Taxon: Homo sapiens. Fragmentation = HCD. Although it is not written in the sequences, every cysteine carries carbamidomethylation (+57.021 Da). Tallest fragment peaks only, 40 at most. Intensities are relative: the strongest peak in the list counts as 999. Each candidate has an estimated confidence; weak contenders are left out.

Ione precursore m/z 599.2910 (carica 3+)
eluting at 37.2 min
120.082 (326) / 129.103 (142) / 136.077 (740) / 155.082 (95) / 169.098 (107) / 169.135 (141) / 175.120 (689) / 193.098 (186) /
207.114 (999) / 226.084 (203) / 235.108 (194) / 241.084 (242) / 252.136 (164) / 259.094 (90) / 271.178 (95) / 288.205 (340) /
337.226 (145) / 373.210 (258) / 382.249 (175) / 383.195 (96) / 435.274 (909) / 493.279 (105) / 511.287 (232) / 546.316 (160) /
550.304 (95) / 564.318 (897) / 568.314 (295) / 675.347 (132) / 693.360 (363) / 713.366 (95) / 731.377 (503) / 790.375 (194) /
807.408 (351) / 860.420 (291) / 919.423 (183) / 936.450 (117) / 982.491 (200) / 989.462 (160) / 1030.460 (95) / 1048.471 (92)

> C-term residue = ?
Arginine, symbol R.

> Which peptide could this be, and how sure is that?
* KGPVEGYEENEEFLR (99%)

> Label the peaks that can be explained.
ion	m/z
y3	435.274
y4	564.318
imm Y	136.077
y1	175.120
b7	731.377
y5	693.360
y6	807.408
y2	288.205
imm F	120.082
b6	568.314
b8	860.420
internal EE-18	241.084
b5	511.287
y6-17	790.375
y7-17	919.423
b4	382.249
b9	989.462
y5-18	675.347
y7	936.450
b2-17	169.098
b5-18	493.279
internal GPVE	383.195
b7-18	713.366
y2-17	271.178
internal GP	155.082
b6-18	550.304
y8-17	1048.471
internal EE	259.094

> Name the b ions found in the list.
b4, b5, b6, b7, b8 and b9.

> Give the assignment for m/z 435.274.
The identity of the m/z 435.274 peak is y3: the last 3 residues (FLR), charge 1+.